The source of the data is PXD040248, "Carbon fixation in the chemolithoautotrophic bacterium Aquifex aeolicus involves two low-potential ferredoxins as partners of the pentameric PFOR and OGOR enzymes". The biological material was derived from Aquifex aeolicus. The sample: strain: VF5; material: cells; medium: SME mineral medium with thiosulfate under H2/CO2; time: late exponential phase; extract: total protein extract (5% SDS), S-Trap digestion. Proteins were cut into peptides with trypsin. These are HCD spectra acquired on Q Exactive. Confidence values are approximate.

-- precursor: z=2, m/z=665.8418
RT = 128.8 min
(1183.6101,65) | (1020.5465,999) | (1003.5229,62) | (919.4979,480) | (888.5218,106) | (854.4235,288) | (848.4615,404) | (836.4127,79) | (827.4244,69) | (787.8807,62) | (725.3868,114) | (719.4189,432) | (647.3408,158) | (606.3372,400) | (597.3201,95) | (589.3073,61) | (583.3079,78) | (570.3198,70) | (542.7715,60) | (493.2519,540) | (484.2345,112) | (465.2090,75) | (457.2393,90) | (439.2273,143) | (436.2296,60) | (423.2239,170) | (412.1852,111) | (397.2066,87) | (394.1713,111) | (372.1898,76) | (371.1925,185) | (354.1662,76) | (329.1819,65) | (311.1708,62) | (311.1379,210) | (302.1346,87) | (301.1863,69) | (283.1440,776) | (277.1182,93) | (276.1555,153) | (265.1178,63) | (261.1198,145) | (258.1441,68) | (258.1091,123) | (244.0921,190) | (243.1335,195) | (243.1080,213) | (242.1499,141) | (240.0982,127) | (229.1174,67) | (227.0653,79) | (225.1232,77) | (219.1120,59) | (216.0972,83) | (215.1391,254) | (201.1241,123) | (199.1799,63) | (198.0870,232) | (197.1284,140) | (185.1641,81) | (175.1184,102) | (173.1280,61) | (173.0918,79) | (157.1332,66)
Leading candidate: FYTAELLGFNR, probability 0.99
Modified residues: none
Monoisotopic mass: 1329.6717 Da
Precursor error: -2.0 ppm
Cleavages seen: 9 of 10
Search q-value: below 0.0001
Neutral mass: 1329.669 Da
Order taken from the database: F9-N10
Peak labels: 173.0918: int(TA), 175.1184: y1, 215.1391: int(EL-CO), 225.1232: int(EL-H2O), 243.1335: int(EL), 265.1178: int(YT), 283.1440: a2, 302.1346: int(TAE), 311.1379: b2, 394.1713: b3-H2O, 412.1852: b3, 436.2296: y3, 465.2090: b4-H2O, 493.2519: y4, 583.3079: y10-H2O²⁺, 589.3073: y5-NH3, 606.3372: y5, 719.4189: y6, 848.4615: y7, 919.4979: y8, 1003.5229: y9-NH3, 1020.5465: y9, 1183.6101: y10